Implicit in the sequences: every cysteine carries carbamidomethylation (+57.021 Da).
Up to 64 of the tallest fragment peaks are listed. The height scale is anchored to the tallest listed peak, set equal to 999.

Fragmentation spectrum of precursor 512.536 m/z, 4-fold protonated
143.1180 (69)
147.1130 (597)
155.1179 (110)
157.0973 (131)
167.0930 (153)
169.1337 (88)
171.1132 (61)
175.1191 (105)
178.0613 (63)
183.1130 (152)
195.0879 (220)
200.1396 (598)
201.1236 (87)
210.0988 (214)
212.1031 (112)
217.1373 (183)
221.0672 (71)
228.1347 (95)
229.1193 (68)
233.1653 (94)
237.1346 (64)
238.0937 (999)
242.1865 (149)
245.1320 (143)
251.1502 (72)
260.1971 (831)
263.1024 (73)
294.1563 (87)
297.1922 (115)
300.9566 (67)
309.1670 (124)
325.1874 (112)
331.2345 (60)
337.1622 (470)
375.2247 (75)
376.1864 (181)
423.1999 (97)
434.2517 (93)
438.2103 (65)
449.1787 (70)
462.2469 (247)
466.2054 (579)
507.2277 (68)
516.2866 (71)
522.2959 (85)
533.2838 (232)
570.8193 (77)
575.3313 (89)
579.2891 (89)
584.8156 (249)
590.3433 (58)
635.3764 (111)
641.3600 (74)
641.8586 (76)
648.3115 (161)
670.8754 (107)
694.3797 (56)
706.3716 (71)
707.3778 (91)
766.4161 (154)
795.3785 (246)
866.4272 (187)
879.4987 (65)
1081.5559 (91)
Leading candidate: (+43.01)-GHVELKPGGLHIMLFDLK
Confidence in the match: fairly high
Also possible: none close
Modified residues: carbamylation on the N-terminus
Formula: C94H151N25O24S
Share of listed intensity explained: 66%
Bonds covered: 13 of 17
What each peak is:
143.1180 (69) [GL-CO internal]
147.1130 (597) [y1]
155.1179 (110) [?]
157.0973 (131) [?]
167.0930 (153) [?]
169.1337 (88) [?]
171.1132 (61) [GL internal]
175.1191 (105) [?]
178.0613 (63) [?]
183.1130 (152) [?]
195.0879 (220) [?]
200.1396 (598) [?]
201.1236 (87) [VE-CO internal]
210.0988 (214) [a2]
212.1031 (112) [PGG internal]
217.1373 (183) [IM-CO internal]
221.0672 (71) [?]
228.1347 (95) [GGL internal]
229.1193 (68) [VE internal]
233.1653 (94) [?]
237.1346 (64) [HV internal]
238.0937 (999) [b2]
242.1865 (149) [y2-H2O]
245.1320 (143) [IM internal]
251.1502 (72) [LH internal]
260.1971 (831) [y2]
263.1024 (73) [FD internal]
294.1563 (87) [?]
297.1922 (115) [?]
300.9566 (67) [?]
309.1670 (124) [a3]
325.1874 (112) [PGGL internal]
331.2345 (60) [?]
337.1622 (470) [b3]
375.2247 (75) [y3]
376.1864 (181) [LFD internal]
423.1999 (97) [?]
434.2517 (93) [?]
438.2103 (65) [a4]
449.1787 (70) [?]
462.2469 (247) [PGGLH internal]
466.2054 (579) [b4]
507.2277 (68) [MLFD internal]
516.2866 (71) [b10++]
522.2959 (85) [y4]
533.2838 (232) [?]
570.8193 (77) [?]
575.3313 (89) [PGGLHI internal]
579.2891 (89) [b5]
584.8156 (249) [b11++]
590.3433 (58) [?]
635.3764 (111) [y5]
641.3600 (74) [b12++]
641.8586 (76) [b12++ isotope]
648.3115 (161) [?]
670.8754 (107) [y12++]
694.3797 (56) [?]
706.3716 (71) [?]
707.3778 (91) [b6]
766.4161 (154) [y6]
795.3785 (246) [?]
866.4272 (187) [?]
879.4987 (65) [y7]
1081.5559 (91) [?]

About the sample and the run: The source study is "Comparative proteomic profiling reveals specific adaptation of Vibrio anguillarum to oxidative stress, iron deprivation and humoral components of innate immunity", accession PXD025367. Source species: Vibrio anguillarum. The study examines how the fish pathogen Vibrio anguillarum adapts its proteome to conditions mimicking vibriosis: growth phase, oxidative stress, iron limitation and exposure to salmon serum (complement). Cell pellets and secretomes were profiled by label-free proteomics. Proteins were cut into peptides with trypsin. Recorded with HCD fragmentation (instrument: Q Exactive).